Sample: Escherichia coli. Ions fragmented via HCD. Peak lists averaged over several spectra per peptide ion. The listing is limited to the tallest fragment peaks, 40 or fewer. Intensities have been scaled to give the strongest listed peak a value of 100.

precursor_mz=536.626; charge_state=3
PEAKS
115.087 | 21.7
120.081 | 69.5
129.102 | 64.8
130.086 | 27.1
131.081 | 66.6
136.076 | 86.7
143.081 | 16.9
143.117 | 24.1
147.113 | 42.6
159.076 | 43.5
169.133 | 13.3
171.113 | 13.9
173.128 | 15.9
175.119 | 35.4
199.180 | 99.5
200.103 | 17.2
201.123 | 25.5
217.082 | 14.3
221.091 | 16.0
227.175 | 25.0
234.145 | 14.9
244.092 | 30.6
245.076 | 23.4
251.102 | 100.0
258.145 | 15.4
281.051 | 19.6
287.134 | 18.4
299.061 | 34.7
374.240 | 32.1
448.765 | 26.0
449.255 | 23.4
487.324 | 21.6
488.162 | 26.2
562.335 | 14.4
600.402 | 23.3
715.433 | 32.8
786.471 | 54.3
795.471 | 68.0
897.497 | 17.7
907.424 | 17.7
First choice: IIDEQDVPTHILSK, 0.90
Calculated mass: 1606.8566 Da; Matched intensity: 30%; Source protein: Antitoxin RnlB (rnlB, P52130); Protein positions: 80-93; Residues the ladder does not order: D3-V7, P8-L12
Peak assignments: 147.113 -> y1, 234.145 -> y2, 795.471 -> y7, 227.175 -> b2, 129.102 -> y1-H2O, 130.086 -> y1-NH3, 199.180 -> a2, 449.255 -> internal PTHI, 488.162 -> internal DEQD, 562.335 -> internal PTHIL